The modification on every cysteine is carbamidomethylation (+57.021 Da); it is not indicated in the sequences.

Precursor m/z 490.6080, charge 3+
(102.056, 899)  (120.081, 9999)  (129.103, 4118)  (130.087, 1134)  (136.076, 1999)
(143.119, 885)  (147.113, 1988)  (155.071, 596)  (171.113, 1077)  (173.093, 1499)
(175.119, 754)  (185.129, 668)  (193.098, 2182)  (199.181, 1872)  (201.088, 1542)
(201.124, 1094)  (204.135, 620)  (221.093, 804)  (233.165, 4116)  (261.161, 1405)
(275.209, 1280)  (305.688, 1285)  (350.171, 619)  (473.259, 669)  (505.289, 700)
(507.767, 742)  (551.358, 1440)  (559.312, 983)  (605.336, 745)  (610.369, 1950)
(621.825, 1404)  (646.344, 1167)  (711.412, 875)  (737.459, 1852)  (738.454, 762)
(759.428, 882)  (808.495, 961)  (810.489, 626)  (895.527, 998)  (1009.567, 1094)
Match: FLAENSASVYIKK (high)
Modifications: none
Molecular formula: C68H108N16O20
Error: +6.5 ppm
Share of listed intensity explained: 64%
Bonds covered: 8 of 12
Fragment matches: 147.113 -> y1+, 275.209 -> y2+, 551.358 -> y4+, 737.459 -> y6+, 808.495 -> y7+, 895.527 -> y8+, 1009.567 -> y9+, 505.289 -> y9++, 261.161 -> b2+, 129.103 -> y1-H2O+, 130.087 -> y1-NH3+, 233.165 -> a2+, 173.093 -> int. AE-CO, 185.129 -> int. LA, 201.088 -> int. AE, 350.171 -> int. SVY, 102.056 -> immonium E, 120.081 -> immonium F, 136.076 -> immonium Y

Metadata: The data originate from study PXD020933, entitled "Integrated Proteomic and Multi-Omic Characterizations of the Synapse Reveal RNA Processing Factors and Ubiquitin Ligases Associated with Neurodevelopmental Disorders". Species in the dataset: Homo sapiens and Mus musculus. Peptides were generated by digestion with trypsin. Fragmentation was carried out by HCD, with Q Exactive as the instrument.